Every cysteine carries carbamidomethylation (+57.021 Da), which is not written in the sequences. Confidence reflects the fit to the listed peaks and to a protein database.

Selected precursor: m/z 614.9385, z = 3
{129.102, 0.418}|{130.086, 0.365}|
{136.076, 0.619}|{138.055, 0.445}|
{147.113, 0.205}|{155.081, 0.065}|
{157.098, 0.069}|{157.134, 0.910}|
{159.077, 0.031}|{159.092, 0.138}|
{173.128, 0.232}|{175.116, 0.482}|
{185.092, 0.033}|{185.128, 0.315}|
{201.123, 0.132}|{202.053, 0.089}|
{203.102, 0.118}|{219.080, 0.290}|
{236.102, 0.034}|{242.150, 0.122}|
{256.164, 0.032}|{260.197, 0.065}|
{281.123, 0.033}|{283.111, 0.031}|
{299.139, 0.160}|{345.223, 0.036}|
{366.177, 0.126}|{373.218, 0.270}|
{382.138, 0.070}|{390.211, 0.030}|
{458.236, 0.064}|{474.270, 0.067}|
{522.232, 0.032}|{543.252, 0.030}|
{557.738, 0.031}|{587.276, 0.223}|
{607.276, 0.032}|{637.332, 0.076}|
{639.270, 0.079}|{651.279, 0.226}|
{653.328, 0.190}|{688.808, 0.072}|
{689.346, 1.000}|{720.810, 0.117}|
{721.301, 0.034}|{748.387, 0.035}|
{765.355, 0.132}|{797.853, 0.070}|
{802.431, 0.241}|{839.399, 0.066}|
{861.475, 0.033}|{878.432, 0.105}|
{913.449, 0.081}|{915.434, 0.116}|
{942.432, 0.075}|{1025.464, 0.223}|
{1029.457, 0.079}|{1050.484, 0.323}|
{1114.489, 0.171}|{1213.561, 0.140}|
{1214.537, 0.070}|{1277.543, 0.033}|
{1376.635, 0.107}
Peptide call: AIAM[Oxidation]YYGDYKEEM[Oxidation]AR, probability 0.99
Modifications: oxidation on M4 and oxidation on M13; Chemical formula: C80H119N19O27S2; Calculated mass: 1841.7964 Da; Matched intensity: 38%; Bonds covered: 9 of 14; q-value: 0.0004; Observed mass: 1841.794 Da
Explained peaks:
ion	m/z
a2+	157.13
Y immonium	136.08
y1+	175.12
y9-CH4SO+	1050.48
b2+	185.13
y5+	651.28
y5-CH4SO+	587.28
y9+	1114.49
y11++	720.81
y7-CH4SO+	878.43
y10++	639.27
y7+	942.43
y11-CH4SO++	688.81
y4-CH4SO+	458.24
y10+	1277.54
b3+	256.16
y4+	522.23
y10-CH4SO++	607.28
y9++	557.74

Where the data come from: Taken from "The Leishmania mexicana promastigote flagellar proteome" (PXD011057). Source species: Leishmania mexicana MHOM/GT/2001/U1103. The proteins had been digested by trypsin. Data were collected on Q Exactive.